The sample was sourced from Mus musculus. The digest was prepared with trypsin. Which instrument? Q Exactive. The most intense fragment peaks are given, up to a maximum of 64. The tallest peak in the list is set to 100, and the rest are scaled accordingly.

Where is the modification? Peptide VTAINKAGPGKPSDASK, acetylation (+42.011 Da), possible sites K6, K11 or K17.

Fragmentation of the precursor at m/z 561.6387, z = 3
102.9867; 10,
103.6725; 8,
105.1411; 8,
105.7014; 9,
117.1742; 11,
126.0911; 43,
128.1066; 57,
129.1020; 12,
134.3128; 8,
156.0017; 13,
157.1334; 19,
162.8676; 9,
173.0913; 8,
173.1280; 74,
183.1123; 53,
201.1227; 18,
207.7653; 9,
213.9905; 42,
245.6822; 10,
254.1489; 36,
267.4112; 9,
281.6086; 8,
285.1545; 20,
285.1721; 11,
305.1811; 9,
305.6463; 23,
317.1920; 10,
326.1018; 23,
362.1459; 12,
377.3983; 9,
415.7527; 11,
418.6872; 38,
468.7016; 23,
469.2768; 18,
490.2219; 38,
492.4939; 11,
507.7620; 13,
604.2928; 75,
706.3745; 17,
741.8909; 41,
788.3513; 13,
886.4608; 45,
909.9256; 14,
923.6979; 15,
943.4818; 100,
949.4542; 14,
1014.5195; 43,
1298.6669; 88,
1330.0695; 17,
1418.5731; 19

y9 at 886.4608, y10 at 943.4818 and y11 at 1014.5195 can be explained by K6 but not by K11. Putting the modification on K6 matches y6 at 604.2928, y9 at 886.4608 and y10 at 943.4818; putting it on K17 does not. So it is K6: VTAINK[+42.0106]AGPGKPSDASK.

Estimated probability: 0.99
Interpreted peaks: imm K(ac)-17 = 126.0911; y1-18 = 129.1020; TA internal = 173.0913; a2 = 173.1280; b2-18 = 183.1123; b2 = 201.1227; b3-18 = 254.1489; NK[+42.0106] internal = 285.1545; y3 = 305.1811; AINK[+42.0106] internal = 469.2768; y11^2 = 507.7620; y6 = 604.2928; y14^2 = 706.3745; y15^2 = 741.8909; y9 = 886.4608; y10 = 943.4818; y11 = 1014.5195; y13 = 1298.6669